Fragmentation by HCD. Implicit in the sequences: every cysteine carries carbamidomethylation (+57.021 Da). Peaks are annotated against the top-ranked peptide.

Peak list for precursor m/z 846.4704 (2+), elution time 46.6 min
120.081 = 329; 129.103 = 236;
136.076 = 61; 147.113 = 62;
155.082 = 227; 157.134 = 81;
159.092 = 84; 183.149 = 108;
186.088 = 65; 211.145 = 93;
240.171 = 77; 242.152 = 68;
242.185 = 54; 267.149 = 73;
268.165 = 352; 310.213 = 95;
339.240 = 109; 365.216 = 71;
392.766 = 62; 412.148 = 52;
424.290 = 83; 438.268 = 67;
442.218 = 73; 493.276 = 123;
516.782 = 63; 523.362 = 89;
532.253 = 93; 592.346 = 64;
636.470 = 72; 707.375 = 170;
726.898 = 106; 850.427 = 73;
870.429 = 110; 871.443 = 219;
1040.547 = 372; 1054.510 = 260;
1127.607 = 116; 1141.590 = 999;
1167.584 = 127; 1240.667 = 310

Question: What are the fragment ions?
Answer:
1141.590 → y10
1040.547 → y9
268.165 → int(LGP)
120.081 → immonium F
1240.667 → y11
129.103 → y1-H2O
155.082 → int(GP)
707.375 → y6
493.276 → y4
870.429 → y7
183.149 → int(PL-CO)
310.213 → int(PLV)
211.145 → int(PL)
157.134 → a2
365.216 → y3
242.152 → b3
592.346 → y5
147.113 → y1
136.076 → immonium Y

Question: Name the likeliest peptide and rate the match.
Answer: ALGPLVTGLYDVQAFK
Match probability: 0.99

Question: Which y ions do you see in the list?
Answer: y1, y3, y4, y5, y6, y7, y9, y10 and y11.